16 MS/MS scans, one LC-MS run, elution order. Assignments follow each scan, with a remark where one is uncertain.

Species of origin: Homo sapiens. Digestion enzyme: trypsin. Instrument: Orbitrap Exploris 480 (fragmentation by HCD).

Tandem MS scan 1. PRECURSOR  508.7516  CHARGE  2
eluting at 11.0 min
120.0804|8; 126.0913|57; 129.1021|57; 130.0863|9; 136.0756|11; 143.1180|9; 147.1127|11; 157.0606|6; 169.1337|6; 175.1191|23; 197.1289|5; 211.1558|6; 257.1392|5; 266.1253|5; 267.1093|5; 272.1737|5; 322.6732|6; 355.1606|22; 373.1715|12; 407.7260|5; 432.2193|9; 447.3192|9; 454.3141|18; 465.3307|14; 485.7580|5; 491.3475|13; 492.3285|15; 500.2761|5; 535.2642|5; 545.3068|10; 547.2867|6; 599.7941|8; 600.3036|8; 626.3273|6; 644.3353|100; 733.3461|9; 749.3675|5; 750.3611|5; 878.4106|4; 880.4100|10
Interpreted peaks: -
Proposed sequence: no confident match

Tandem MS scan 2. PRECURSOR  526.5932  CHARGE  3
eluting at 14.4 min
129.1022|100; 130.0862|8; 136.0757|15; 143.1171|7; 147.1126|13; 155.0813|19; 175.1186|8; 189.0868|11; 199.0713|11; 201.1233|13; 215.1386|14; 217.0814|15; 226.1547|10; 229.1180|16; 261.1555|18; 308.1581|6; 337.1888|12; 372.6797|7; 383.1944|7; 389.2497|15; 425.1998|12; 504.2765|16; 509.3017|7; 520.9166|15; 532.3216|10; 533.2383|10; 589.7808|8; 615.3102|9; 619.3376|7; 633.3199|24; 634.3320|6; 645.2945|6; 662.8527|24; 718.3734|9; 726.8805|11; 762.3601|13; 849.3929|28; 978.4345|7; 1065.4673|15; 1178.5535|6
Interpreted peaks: -
Proposed sequence: unknown

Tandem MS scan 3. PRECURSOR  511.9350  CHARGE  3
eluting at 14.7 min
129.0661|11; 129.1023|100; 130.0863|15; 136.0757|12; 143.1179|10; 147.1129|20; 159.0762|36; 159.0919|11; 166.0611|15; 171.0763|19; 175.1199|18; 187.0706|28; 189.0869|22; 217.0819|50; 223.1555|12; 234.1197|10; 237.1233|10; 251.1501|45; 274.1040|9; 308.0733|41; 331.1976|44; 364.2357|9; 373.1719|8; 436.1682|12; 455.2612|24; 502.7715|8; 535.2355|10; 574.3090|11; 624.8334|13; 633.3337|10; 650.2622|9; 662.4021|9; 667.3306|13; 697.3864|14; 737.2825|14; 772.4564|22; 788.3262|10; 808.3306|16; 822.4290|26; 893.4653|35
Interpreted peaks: -
Proposed sequence: not identified

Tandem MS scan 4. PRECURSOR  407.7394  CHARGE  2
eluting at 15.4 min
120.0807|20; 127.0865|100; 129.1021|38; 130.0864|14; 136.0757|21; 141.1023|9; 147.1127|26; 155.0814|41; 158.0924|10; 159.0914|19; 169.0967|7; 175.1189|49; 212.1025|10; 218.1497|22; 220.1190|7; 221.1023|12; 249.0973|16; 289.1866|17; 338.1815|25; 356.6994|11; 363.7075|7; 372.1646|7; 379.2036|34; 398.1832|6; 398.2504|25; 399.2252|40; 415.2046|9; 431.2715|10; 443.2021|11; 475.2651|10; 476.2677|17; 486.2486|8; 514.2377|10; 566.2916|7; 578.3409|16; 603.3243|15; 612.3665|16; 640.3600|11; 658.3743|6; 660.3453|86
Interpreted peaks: -
Proposed sequence: unidentified

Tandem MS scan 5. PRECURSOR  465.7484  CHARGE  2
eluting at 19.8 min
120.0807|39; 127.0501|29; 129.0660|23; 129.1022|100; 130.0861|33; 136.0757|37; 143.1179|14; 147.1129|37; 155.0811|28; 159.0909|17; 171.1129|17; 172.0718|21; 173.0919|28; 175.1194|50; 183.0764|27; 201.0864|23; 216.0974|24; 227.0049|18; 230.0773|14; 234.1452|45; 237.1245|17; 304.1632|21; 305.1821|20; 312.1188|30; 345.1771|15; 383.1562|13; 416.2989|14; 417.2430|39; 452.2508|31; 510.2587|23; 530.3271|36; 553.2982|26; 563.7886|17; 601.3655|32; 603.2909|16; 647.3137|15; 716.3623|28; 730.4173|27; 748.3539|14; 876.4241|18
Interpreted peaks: a2 173.0919 | y1 175.1194 | b2-H2O 183.0764 | b2 201.0864 | y2 304.1632 | b3-H2O 312.1188 | b4-H2O 383.1562 | y3 417.2430 | y4 530.3271 | y5 601.3655 | y6 730.4173
Proposed sequence: EAEALIER
Estimated confidence: 0.95
Calculated mass: 929.4818 Da
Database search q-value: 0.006
Protein match: Vacuolar protein sorting-associated protein 52 homolog (VPS52, Q8N1B4)
Stretches of unproven order: E1-A2

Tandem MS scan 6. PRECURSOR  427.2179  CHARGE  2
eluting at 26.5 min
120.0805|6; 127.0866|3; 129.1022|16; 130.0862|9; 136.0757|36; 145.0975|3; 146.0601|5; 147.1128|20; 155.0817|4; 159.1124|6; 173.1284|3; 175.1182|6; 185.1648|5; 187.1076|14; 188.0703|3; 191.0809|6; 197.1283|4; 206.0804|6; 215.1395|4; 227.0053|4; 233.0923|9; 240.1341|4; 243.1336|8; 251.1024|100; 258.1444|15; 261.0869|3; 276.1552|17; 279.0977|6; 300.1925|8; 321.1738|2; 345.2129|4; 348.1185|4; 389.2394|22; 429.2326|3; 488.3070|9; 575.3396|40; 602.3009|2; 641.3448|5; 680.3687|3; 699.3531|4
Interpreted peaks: y1-H2O 129.1022 | y1-NH3 130.0862 | immonium Y 136.0757 | y1 147.1128 | internal-SV-CO 159.1124 | internal-SV 187.1076 | internal-LE-CO 215.1395 | internal-LE 243.1336 | a2 251.1024 | y2-H2O 258.1444 | b2-H2O 261.0869 | y2 276.1552 | b2 279.0977 | internal-SVL 300.1925 | b3-H2O 348.1185 | y3 389.2394 | internal-SVLE 429.2326 | y4 488.3070 | y5 575.3396
Proposed sequence: DYSVLEK
Estimated confidence: 0.90
Calculated mass: 852.4229 Da
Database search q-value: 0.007
Protein match: E3 ubiquitin-protein ligase RBBP6 (RBBP6, Q7Z6E9)
Stretches of unproven order: D1-Y2

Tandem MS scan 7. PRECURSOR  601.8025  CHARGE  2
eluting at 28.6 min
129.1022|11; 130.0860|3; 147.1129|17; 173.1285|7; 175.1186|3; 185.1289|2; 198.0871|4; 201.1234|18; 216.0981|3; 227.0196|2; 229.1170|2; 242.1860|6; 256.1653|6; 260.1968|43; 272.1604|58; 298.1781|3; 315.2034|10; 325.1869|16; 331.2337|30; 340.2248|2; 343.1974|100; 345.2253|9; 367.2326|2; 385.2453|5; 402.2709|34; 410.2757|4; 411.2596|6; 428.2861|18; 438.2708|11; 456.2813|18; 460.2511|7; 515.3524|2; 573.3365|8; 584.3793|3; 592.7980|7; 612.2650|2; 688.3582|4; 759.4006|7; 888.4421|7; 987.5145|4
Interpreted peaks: -
Proposed sequence: no peptide assigned

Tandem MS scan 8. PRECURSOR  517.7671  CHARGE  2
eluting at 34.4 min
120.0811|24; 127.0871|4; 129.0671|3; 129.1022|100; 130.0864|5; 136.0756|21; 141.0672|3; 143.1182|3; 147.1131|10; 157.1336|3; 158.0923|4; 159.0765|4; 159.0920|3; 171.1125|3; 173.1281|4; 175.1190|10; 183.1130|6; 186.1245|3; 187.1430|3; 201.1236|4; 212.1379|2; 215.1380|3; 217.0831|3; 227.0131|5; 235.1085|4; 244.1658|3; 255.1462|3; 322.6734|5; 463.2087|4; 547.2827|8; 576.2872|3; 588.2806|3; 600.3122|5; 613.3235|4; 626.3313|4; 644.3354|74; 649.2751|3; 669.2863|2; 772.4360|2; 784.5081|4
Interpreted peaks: -
Proposed sequence: unknown

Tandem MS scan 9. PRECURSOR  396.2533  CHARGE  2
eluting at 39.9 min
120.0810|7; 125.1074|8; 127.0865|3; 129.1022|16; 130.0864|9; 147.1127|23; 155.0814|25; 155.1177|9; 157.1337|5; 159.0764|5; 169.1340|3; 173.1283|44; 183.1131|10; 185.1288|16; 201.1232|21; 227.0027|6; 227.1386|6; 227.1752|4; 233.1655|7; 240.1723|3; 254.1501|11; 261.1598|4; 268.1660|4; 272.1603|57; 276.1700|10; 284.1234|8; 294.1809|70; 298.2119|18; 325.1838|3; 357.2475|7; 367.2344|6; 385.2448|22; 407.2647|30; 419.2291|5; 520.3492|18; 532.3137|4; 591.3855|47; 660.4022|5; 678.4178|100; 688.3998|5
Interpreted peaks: immonium F 120.0810 | y1-H2O 129.1022 | y1-NH3 130.0864 | y1 147.1127 | internal-AL-CO 157.1337 | internal-SA 159.0764 | a2 173.1283 | b2-H2O 183.1131 | internal-AL 185.1288 | b2 201.1232 | internal-LL 227.1752 | internal-LF-CO 233.1655 | b3-H2O 254.1501 | internal-LF 261.1598 | b3 272.1603 | y2-H2O 276.1700 | y2 294.1809 | internal-ALL 298.2119 | a4 357.2475 | b4-H2O 367.2344 | b4 385.2448 | y3 407.2647 | y4 520.3492 | y5 591.3855 | y6-H2O 660.4022 | y6 678.4178
Proposed sequence: LSALLFK
Estimated confidence: 0.95
Calculated mass: 790.4953 Da
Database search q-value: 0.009
Stretches of unproven order: none

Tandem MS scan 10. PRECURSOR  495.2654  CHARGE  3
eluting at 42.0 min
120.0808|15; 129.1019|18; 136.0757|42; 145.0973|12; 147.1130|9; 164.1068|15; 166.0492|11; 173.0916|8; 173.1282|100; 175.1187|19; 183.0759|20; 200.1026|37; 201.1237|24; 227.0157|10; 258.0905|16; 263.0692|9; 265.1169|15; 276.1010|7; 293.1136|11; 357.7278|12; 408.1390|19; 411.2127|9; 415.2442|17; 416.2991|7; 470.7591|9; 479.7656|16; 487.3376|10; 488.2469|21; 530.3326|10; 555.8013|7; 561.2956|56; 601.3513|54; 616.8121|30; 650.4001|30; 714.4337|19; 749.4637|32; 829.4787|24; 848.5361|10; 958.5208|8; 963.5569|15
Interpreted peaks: -
Proposed sequence: unknown
Seems to contain ions of: TVTAM[Oxidation]DVVYALKR, 3+, precursor 494.94. Ions: y1 175.1187 | b2 201.1237 | y3 416.2991 | y4 487.3376 | y5 650.4001 | y6 749.4637 | y7 848.5361 | y8 963.5569

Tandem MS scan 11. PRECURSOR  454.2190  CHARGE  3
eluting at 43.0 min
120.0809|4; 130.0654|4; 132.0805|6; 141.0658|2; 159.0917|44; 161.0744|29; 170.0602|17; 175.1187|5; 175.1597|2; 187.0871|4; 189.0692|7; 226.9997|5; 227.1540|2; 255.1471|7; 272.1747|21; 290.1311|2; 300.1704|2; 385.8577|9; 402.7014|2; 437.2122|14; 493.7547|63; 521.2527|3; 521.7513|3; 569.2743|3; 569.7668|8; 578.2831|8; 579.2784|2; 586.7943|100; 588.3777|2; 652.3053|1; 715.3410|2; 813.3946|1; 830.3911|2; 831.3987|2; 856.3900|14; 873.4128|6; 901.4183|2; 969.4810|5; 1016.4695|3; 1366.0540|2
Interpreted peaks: -
Proposed sequence: no confident match

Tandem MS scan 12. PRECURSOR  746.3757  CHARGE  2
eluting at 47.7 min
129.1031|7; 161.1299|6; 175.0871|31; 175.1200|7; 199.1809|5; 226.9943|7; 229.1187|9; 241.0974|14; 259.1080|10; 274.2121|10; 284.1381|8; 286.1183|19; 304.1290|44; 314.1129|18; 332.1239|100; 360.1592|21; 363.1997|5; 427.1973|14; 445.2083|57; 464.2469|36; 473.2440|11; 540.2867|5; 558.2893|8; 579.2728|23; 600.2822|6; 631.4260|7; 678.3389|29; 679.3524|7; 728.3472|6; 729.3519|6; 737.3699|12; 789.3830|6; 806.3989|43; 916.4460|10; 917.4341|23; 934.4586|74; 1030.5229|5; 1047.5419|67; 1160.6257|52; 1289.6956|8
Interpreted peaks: -
Proposed sequence: none found

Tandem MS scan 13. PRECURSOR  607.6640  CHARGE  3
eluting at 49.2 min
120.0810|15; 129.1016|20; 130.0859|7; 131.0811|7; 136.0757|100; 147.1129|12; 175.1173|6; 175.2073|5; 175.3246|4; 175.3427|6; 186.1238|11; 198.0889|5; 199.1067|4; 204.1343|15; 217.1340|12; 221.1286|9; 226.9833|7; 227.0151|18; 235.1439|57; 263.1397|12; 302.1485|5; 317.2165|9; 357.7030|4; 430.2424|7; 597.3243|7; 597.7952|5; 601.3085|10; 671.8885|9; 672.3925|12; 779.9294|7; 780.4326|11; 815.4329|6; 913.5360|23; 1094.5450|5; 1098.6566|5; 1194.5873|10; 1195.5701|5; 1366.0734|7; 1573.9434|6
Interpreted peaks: immonium F 120.0810 | y1-H2O 129.1016 | y1-NH3 130.0859 | immonium Y 136.0757 | y1 147.1129 | y2-H2O 186.1238 | internal-TP 199.1067 | y2 204.1343 | a2 235.1439 | b2 263.1397 | internal-PFG 302.1485 | y3 317.2165 | internal-PFGK 430.2424 | internal-PSDALI 597.3243 | y13++ 671.8885 | y13++ 13C 672.3925 | y15++ 779.9294 | y15++ 13C 780.4326 | y9 913.5360 | y11 1098.6566
Proposed sequence: YVDTPFGKPSDALILGK
Estimated confidence: 0.90
Calculated mass: 1819.9720 Da
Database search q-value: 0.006
Protein match: S-methyl-5'-thioadenosine phosphorylase (MTAP, Q13126)
Stretches of unproven order: Y1-V2, D3-T4, P5-F6, G7-K8, P9-I14

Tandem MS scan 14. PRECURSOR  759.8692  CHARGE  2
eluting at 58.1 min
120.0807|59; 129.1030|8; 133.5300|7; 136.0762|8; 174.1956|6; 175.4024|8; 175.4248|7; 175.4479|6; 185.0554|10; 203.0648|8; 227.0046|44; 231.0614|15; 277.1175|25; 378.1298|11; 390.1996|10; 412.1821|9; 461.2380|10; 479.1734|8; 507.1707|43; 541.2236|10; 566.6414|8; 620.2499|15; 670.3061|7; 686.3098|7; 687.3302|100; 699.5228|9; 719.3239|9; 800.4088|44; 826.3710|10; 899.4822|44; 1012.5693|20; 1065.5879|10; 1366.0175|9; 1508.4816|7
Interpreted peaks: -
Proposed sequence: unassigned

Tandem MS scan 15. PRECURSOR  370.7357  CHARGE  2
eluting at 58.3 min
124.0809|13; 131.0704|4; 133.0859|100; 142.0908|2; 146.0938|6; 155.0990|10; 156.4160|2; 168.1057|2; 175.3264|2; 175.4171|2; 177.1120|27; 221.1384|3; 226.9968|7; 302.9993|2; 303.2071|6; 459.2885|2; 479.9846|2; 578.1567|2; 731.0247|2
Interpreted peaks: -
Proposed sequence: none found

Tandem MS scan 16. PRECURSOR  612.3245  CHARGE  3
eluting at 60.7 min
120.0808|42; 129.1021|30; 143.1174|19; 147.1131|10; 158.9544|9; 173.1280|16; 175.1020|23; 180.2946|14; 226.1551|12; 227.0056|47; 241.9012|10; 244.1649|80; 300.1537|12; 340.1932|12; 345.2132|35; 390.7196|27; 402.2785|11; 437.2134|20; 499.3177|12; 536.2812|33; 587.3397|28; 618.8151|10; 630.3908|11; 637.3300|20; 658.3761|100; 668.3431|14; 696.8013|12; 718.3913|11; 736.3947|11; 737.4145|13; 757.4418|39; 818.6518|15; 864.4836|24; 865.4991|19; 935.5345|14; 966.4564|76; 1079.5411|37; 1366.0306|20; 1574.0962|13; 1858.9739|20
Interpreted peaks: -
Proposed sequence: no confident match